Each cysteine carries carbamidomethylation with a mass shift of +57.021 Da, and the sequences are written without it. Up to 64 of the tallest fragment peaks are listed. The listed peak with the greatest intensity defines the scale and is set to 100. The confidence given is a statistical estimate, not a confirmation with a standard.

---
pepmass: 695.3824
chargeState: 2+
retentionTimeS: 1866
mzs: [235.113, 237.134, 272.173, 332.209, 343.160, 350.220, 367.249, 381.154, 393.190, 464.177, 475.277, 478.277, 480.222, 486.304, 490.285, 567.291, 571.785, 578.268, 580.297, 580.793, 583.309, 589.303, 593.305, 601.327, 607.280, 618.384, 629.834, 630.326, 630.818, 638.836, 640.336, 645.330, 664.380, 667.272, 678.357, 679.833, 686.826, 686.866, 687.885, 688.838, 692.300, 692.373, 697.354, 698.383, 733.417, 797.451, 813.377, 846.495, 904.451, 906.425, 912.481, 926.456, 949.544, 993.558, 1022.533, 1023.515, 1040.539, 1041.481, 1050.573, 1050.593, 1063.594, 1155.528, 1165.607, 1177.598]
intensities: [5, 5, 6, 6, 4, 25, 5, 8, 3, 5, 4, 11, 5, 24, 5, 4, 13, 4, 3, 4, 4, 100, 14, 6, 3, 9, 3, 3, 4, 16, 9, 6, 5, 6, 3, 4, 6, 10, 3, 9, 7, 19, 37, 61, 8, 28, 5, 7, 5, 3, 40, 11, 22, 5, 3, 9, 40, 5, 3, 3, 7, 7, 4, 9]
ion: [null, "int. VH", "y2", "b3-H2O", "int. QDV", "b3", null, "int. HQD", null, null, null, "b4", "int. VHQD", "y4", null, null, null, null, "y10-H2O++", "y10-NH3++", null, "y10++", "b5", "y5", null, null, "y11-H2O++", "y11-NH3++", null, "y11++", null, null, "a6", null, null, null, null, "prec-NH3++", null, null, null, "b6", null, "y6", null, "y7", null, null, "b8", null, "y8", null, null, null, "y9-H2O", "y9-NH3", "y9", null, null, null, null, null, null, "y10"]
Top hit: IVHQDVPDTLPR, very strong, 99%
Modifications: none
Elemental formula: C61H100N18O19
Share of listed intensity explained: 66%
Bond coverage: 9 of 11
Precursor neutral mass: 1388.750 Da

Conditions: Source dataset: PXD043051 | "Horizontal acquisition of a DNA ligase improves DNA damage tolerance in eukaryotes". Organism of origin: Adineta vaga. Sample conditions: material: whole animal soluble protein extract. Proteolysis: trypsin. For these measurements the instrument was timsTOF Pro.